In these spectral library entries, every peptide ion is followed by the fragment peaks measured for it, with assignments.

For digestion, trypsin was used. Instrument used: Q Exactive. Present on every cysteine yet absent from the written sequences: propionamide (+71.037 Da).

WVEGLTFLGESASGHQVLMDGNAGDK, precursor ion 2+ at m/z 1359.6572
561.264;100 [y6] 920.416;64 [y9] 1772.803;60 [y18] 676.287;58 [y7] 807.330;54 [y8] 258.161;52 [a2] 1773.785;49 1019.483;37 [y10] 159.092;32 [imm. W] 390.198;31 [y4]
286.157;30 [b2] 1428.655;30 [y14] 1341.622;30 [y13] 1342.633;30 [y13 isotope] 1586.728;28 [y16] 319.161;27 [y3] 472.219;24 [b4] 1885.878;24 [y19] 557.311;24 [a5] 1147.540;24 [y11]
1152.556;23 [y23++] 1351.137;23 [prec-NH3++] 1499.713;21 [y15] 1284.597;20 [y12] 1067.494;20 [y21++] 585.305;19 [b5] 204.087;18 383.191;17 530.263;17 401.208;16
138.056;16 668.337;16 [b6-H2O] 1130.508;16 [y11-NH3] 833.417;15 [b7] 1217.065;15 [y24++] 966.467;15 147.113;15 [y1] 1799.866;14 1212.539;14 175.119;14
ID confidence: 0.90

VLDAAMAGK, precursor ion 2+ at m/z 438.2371
185.165;100 [a2] 663.314;72 [y7] 110.072;63 120.081;62 129.103;40 [y1-H2O] 275.172;39 [y3] 175.119;39 258.109;36 [internal-DAA] 365.198;34 632.337;33
187.144;31 147.113;29 [y1] 776.399;26 [y8] 204.135;25 [y2] 171.150;25 503.297;23 548.288;23 [y6] 136.076;22 406.214;21 [y4] 729.392;19
213.160;18 [b2] 173.129;17 276.169;17 130.087;16 [y1-NH3] 477.251;14 [y5] 389.150;14 [internal-DAAM] 141.102;14 675.405;13 187.072;13 201.124;11
143.118;11 356.192;10 258.145;10 [y3-NH3] 267.109;9 199.108;9 518.290;9 101.071;9 413.217;9 631.383;9 562.321;9
ID confidence: 0.99

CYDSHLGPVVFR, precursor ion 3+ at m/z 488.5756
104.017;100 674.400;83 [y6] 110.072;44 [imm. H] 787.483;44 [y7] 651.329;23 617.378;22 [y5] 175.119;22 [y1] 374.695;22 748.381;21 187.145;18
557.199;15 120.081;15 [imm. F] 278.154;15 130.032;15 462.773;14 [y8++] 200.140;13 421.256;13 [y3] 136.076;13 [imm. Y] 672.340;13 199.180;12
340.125;12 [internal-DSH] 310.122;12 [a2] 155.082;12 [internal-GP] 225.098;12 [internal-SH] 747.406;11 147.059;10 [a1] 650.322;10 374.194;10 764.434;9 211.144;9
129.103;8 173.129;8 529.203;7 322.187;7 [y2] 147.113;7 520.329;7 [y4] 539.187;7 594.311;7 127.087;7 [internal-GP-CO] 228.134;7
ID confidence: 0.99

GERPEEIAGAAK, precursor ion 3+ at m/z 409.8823
698.312;100 [b6] 417.246;74 [y5] 721.330;68 346.209;50 [y4] 129.102;47 [y1-H2O] 239.114;46 547.284;46 147.113;41 [y1] 110.072;39 670.315;38 [a6]
218.150;36 [y2] 569.268;35 [b5] 336.167;31 175.119;30 200.103;28 [internal-AGA] 244.112;26 343.173;23 [b3] 102.055;22 [imm. E] 130.087;22 [y1-NH3] 173.129;15
129.066;15 [internal-AG] 159.077;14 [a2] 704.366;14 201.124;13 [y2-NH3] 155.081;13 218.324;12 289.187;12 [y3] 530.334;11 [y6] 297.120;11 272.106;11
476.249;11 136.076;10 141.067;10 271.142;10 [internal-AGAA] 541.274;10 [b11++] 811.398;9 [b7] 243.147;9 352.199;9 680.301;8 [b6-H2O] 603.311;8
ID confidence: 0.99

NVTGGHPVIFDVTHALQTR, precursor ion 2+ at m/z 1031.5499
1496.826;100 [y13] 566.269;52 [b6] 538.274;49 [a6] 925.515;30 [y8] 110.072;25 [imm. H] 1023.526;25 [y9-NH3] 1187.622;20 [y10] 1300.703;18 [y11] 1023.040;17 [prec-NH3++] 1509.730;16
482.310;16 645.377;15 748.914;14 [y13++] 175.119;13 [y1] 1118.553;13 425.177;11 325.160;11 762.390;11 [b8] 924.994;10 [y17++] 1321.658;10
1040.551;9 [y9] 1231.634;9 353.156;9 [internal-TGGH] 306.157;9 875.475;9 [b9] 1022.540;9 [b10] 1394.692;9 808.441;9 [y7-H2O] 992.021;9 1275.655;9
826.453;8 [y7] 1622.822;8 1399.773;8 [y12] 186.124;8 [a2] 817.452;8 [y14++] 297.119;8 521.247;7 228.135;7 989.502;7 588.347;7 [y5]
ID confidence: 0.99